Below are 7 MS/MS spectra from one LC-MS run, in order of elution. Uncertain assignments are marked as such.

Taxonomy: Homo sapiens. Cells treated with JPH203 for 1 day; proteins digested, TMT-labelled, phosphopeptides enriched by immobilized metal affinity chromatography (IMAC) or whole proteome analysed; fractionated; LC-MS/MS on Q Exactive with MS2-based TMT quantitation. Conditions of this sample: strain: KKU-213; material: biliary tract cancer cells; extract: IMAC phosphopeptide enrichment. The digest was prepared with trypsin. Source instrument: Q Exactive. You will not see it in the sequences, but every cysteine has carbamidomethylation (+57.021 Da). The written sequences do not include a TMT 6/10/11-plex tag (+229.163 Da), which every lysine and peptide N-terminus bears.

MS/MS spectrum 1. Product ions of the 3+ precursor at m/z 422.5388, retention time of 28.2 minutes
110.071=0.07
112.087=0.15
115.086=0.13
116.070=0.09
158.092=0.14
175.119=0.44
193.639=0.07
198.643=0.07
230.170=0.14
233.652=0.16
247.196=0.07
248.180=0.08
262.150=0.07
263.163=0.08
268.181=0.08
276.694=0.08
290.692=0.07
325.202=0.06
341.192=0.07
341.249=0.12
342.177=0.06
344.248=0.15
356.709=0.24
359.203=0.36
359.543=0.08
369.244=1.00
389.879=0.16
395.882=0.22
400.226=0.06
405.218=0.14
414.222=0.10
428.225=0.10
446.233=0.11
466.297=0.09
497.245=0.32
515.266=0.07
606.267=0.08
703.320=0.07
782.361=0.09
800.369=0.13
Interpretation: RPPCS[+79.9663]PSR
Assignment confidence: 99%
Elemental formula: C46[13C]4H86N16[15N]O17PS
Protein: Polypyrimidine tract-binding protein 3 (PTBP3, O95758)
Residues: 52-59
What each peak is: 175.12 y1 | 262.15 y2 | 359.20 y3 | 193.64 b1++ | 290.69 b3++ | 158.09 y1-NH3 | 341.19 y3-H2O | 342.18 y3-NH3 | 428.23 y4-H3PO4 | 782.36 y7-H3PO4 | 466.30 b2-NH3 | 233.65 b2-NH3++ | 405.22 b5-H3PO4++ | 389.88 precursor-H3PO4+++ | 112.09 R-NH3 immonium | 230.17 tag ion

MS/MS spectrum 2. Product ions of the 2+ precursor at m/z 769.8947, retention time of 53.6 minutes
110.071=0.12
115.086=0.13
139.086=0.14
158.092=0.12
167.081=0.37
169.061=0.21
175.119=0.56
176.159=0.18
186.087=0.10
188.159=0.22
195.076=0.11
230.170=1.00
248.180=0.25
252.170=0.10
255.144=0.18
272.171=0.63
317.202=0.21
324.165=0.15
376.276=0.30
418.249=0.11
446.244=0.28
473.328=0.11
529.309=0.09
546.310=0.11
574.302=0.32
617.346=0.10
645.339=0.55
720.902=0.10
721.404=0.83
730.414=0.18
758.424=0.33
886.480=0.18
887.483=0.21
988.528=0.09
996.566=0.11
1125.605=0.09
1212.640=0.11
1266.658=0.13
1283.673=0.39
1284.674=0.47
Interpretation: SEQALQTLS[+79.9663]PR
Assignment confidence: 90%
Alternative assignments: SEQALQT[+79.9663]LSPR 10%
Localization is not certain.
Elemental formula: C59[13C]4H109N17[15N]O24P
Protein: Mitochondrial antiviral-signaling protein (MAVS, Q7Z434)
Residues: 157-167
What each peak is for the leading candidate: 175.12 y1 | 272.17 y2 | 317.20 b1 | 446.24 b2 | 574.30 b3 | 645.34 b4 | 758.42 b5 | 886.48 b6 | 158.09 y1-NH3 | 255.14 y2-NH3 | 418.25 a2 | 546.31 a3 | 617.35 a4 | 720.90 precursor-H3PO4++ | 230.17 tag ion

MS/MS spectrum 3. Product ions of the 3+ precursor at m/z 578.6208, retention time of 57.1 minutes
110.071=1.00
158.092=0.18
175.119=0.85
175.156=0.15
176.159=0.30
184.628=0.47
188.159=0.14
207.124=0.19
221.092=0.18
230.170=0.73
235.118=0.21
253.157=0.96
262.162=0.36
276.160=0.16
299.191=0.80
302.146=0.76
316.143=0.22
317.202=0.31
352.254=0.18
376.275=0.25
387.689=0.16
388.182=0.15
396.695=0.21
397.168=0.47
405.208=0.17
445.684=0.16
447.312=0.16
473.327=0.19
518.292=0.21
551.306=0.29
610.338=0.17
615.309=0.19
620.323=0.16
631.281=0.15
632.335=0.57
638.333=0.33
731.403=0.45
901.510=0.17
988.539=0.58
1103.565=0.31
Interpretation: S[+79.9663]PHN[+0.9840]SGLVNLTER
Assignment confidence: 90%
Elemental formula: C67[13C]4H118N20[15N]O27P
Protein: Zinc finger protein 462 (ZNF462, Q96JM2)
Residues: 350-362
What each peak is: 175.12 y1 | 405.21 y3 | 518.29 y4 | 632.34 y5 | 731.40 y6 | 901.51 y8 | 988.54 y9 | 1103.57 y10 | 397.17 b1 | 631.28 b3 | 316.14 b3++ | 445.68 b6++ | 158.09 y1-NH3 | 388.18 y3-NH3 | 615.31 y5-NH3 | 396.70 b6-H3PO4++ | 207.12 internal PH-CO | 235.12 internal PH | 110.07 H immonium | 230.17 tag ion

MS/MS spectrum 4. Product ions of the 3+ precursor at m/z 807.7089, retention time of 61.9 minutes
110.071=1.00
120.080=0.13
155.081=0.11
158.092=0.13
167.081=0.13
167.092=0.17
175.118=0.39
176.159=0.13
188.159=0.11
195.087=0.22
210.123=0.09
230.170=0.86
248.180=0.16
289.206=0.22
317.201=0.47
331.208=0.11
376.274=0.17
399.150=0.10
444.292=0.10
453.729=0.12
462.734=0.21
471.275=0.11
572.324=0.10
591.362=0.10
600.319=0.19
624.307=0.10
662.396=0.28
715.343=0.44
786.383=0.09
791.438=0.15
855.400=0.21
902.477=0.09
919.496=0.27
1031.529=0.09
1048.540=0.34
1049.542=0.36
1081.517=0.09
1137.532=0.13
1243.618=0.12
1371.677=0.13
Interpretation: SPGEDAS[+79.9663]PGAGHEQEAFLGVR selected as M+1
Assignment confidence: 99%
Elemental formula: C97[13C]4H156N28[15N]O38P
Protein: Beta/gamma crystallin domain-containing protein 1 (CRYBG1, Q9Y4K1)
Residues: 274-294
What each peak is: 175.12 y1 | 331.21 y3 | 444.29 y4 | 591.36 y5 | 662.40 y6 | 791.44 y7 | 919.50 y8 | 1048.54 y9 | 317.20 b1 | 471.28 b3 | 600.32 b4 | 715.34 b5 | 786.38 b6 | 158.09 y1-NH3 | 902.48 y8-NH3 | 855.40 b7-H3PO4 | 1137.53 b11-H3PO4 | 289.21 a1 | 572.32 a4 | 155.08 internal PG | 167.09 internal GH-CO | 195.09 internal GH | 399.15 internal PGED | 110.07 H immonium | 120.08 F immonium | 230.17 tag ion | 1049.54 y9 M+1

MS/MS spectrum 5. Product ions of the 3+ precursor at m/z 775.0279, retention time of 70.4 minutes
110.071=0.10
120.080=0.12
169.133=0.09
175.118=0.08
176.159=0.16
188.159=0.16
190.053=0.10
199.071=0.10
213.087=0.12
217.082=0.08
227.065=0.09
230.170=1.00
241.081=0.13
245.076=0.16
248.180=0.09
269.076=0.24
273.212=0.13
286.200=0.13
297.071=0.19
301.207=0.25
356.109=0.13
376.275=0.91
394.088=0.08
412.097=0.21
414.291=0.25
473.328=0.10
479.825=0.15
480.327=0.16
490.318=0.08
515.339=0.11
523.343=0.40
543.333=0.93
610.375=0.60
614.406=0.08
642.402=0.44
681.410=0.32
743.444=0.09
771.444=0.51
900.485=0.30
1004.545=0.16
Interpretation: ALEVEES[+79.9663]NSEDEASFK selected as M+1
Assignment confidence: 50%
Alternative assignments: ALEVEESNS[+79.9663]EDEASFK selected as M+1 35%; ALEVEESN[+0.9840]S[+79.9663]EDEASFK 15%
Protein: Protein ENL (MLLT1, Q03111)
Residues: 353-368
What each peak is for the leading candidate: 376.28 y1 | 523.34 y2 | 610.38 y3 | 681.41 y4 | 301.21 b1 | 414.29 b2 | 543.33 b3 | 642.40 b4 | 771.44 b5 | 900.49 b6 | 273.21 a1 | 515.34 a3 | 614.41 a4 | 743.44 a5 | 199.07 internal SE-H2O | 217.08 internal SE | 227.07 internal ED-H2O | 245.08 internal ED | 120.08 F immonium | 230.17 tag ion

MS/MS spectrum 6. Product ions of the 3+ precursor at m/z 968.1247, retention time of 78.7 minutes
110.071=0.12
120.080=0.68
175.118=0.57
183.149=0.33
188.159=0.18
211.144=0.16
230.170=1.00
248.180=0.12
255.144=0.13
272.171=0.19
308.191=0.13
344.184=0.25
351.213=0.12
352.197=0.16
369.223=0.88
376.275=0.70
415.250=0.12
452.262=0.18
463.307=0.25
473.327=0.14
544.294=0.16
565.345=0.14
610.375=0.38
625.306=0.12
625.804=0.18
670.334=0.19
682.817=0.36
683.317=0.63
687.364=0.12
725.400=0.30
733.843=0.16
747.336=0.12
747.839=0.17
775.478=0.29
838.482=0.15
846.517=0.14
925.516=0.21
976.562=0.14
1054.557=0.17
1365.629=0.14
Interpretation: GREDVSNFDDEFTSEAPILT[+79.9663]PPR selected as M+1
Assignment confidence: 98%
Elemental formula: C120[13C]4H191N31[15N]O46P
Protein: Serine/threonine-protein kinase N2 (PKN2, Q16513)
Residues: 939-961
What each peak is: 175.12 y1 | 272.17 y2 | 369.22 y3 | 687.36 b4 | 344.18 b4++ | 625.31 b9++ | 682.82 b10++ | 747.34 b11++ | 255.14 y2-NH3 | 351.21 y3-H2O | 352.20 y3-NH3 | 452.26 y4-H3PO4 | 565.35 y5-H3PO4 | 775.48 y7-H3PO4 | 846.52 y8-H3PO4 | 670.33 b4-NH3 | 183.15 internal PI-CO | 211.14 internal PI | 120.08 F immonium | 230.17 tag ion | 625.80 b9++ M+1 | 683.32 b10++ M+1 | 747.84 b11++ M+1

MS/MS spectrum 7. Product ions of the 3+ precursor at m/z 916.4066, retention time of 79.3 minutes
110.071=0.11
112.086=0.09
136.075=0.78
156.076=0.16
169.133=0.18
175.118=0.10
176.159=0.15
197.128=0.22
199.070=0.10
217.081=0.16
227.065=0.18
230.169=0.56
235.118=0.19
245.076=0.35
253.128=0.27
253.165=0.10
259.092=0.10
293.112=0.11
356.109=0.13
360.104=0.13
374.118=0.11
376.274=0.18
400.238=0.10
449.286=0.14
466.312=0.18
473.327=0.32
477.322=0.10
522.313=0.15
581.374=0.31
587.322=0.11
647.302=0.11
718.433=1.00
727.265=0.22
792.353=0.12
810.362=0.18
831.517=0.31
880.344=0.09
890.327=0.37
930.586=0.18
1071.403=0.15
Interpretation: ST[+79.9663]CSYYEDEDEEVLPVLRPH
Assignment confidence: 55%
Alternative assignments: S[+79.9663]TCSYYEDEDEEVLPVLRPH 40%
Localization is not certain.
Protein: Nuclear receptor coactivator 7 (NCOA7, Q8NI08)
Residues: 760-779
What each peak is for the leading candidate: 156.08 y1 | 253.13 y2 | 522.31 y4 | 718.43 y6 | 831.52 y7 | 930.59 y8 | 1071.40 b6 | 235.12 y2-H2O | 400.24 b2-H3PO4 | 647.30 b4-H3PO4 | 727.27 b4-H2O | 810.36 b5-H3PO4 | 890.33 b5-H2O | 169.13 internal PV-CO | 197.13 internal PV | 217.08 internal ED-CO | 227.07 internal ED-H2O | 245.08 internal ED | 259.09 internal EE | 293.11 internal YE | 356.11 internal EDE-H2O | 360.10 internal DED | 374.12 internal EDE | 466.31 internal PVLR | 110.07 H immonium | 112.09 R-NH3 immonium | 136.08 Y immonium | 230.17 tag ion